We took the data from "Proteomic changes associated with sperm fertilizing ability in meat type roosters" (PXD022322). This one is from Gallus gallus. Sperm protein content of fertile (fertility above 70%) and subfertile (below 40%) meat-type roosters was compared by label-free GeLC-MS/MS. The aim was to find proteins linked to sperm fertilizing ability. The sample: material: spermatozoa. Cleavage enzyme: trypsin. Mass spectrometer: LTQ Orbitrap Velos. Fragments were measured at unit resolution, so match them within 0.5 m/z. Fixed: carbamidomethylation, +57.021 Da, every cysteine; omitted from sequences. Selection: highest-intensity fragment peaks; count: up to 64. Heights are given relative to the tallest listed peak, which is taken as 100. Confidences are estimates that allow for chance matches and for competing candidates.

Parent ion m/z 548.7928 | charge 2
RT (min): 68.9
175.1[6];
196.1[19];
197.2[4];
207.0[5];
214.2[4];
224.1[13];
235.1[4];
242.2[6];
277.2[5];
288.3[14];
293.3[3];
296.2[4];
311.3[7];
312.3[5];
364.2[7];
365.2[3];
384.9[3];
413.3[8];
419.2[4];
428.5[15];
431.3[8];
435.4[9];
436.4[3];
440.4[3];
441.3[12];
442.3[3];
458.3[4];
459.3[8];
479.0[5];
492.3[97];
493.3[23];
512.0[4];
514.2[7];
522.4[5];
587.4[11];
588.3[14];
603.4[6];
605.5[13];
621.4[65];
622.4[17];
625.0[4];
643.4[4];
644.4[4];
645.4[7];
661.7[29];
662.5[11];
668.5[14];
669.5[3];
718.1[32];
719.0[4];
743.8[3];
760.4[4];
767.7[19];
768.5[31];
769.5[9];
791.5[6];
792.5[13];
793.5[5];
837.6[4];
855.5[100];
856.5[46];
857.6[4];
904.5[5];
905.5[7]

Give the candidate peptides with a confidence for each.
1. QLSFEGFIR	99%

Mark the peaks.
y1 = 175.1; a2 = 214.2; b2-H2O = 224.1; b2 = 242.2; y2 = 288.3; y7++ = 428.5; y3 = 435.4; y3 13C = 436.4; b4-H2O = 458.3; b4-NH3 = 459.3; y4 = 492.3; y4 13C = 493.3; b5-H2O = 587.4; b5-NH3 = 588.3; y5-H2O = 603.4; b5 = 605.5; y5 = 621.4; y5 13C = 622.4; b6-H2O = 644.4; b6-NH3 = 645.4; y6 = 768.5; y6 13C = 769.5; b7-H2O = 791.5; b7-NH3 = 792.5; b7-NH3 13C = 793.5; y7-H2O = 837.6; y7 = 855.5; y7 13C = 856.5; b8-H2O = 904.5; b8-NH3 = 905.5

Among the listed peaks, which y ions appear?
y1, y2, y3, y4, y5, y6 and y7.

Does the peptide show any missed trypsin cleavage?
Zero.